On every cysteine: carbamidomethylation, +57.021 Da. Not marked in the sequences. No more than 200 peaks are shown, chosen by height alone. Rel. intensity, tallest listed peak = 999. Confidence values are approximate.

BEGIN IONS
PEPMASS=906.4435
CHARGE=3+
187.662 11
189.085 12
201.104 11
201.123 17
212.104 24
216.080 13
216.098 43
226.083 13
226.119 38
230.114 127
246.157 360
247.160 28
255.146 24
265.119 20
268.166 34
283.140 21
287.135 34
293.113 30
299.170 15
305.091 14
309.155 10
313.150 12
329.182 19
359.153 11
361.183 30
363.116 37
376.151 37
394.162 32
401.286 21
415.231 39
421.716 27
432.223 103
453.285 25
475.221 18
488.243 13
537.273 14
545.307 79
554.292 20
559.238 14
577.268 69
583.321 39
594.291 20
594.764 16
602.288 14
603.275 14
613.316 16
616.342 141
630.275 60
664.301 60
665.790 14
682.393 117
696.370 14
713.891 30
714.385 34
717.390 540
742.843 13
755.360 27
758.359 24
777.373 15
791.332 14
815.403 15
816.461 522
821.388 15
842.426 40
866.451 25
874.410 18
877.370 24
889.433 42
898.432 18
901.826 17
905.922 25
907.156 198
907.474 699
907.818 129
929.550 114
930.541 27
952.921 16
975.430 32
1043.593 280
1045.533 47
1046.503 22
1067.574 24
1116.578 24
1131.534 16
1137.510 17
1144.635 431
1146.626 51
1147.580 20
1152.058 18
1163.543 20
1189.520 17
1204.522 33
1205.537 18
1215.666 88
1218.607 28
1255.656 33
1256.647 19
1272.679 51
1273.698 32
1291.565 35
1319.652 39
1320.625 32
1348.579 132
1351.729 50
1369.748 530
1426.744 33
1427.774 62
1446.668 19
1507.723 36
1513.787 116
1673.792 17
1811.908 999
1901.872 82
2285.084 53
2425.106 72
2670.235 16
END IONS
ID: TQGKPAVCMACSGPGATNLVTAIADAR
Confidence in the match: 0.99
Modifications: only the fixed ones; Mass error: -0.3 ppm; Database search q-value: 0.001
What each peak is:
mz,ion
201.123,internal-VT
212.104,b2-H2O
216.098,internal-TN
226.119,internal-PGA
230.114,b2
246.157,y2
247.160,y2 13C
268.166,internal-PAV
283.140,internal-GPGA
287.135,b3
305.091,internal-CSG
329.182,internal-TNL
361.183,y3
363.116,internal-CMA
415.231,b4
421.716,b8(2+)
432.223,y4
545.307,y5
554.292,internal-PGATNL
559.238,internal-PAVCM
583.321,b6
616.342,y6
630.275,internal-PAVCMA
665.790,b13-H2O(2+)
682.393,b7
713.891,y15(2+)
717.390,y7
816.461,y8
842.426,b8
929.550,y9
1043.593,y10
1144.635,y11
1152.058,y23(2+)
1204.522,b11
1215.666,y12
1255.656,y13-NH3
1272.679,y13
1291.565,b12
1348.579,b13
1351.729,y14-H2O
1369.748,y14
1426.744,y15
1513.787,y16
1901.872,b19
2285.084,y23-H2O

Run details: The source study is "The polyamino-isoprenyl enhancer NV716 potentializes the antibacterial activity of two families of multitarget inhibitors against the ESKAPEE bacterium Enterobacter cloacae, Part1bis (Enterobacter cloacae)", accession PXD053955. Organism: Enterobacter cloacae. Sample conditions: strain: ATCC 23355; material: cell lysate; extract: streptavidin enrichment of click-labelled proteins. Proteins were proteolysed with trypsin. The mass spectrometer used for acquisition was Q Exactive Plus. Processing: isotope clusters collapsed and converted to charge 1; other peaks left as measured.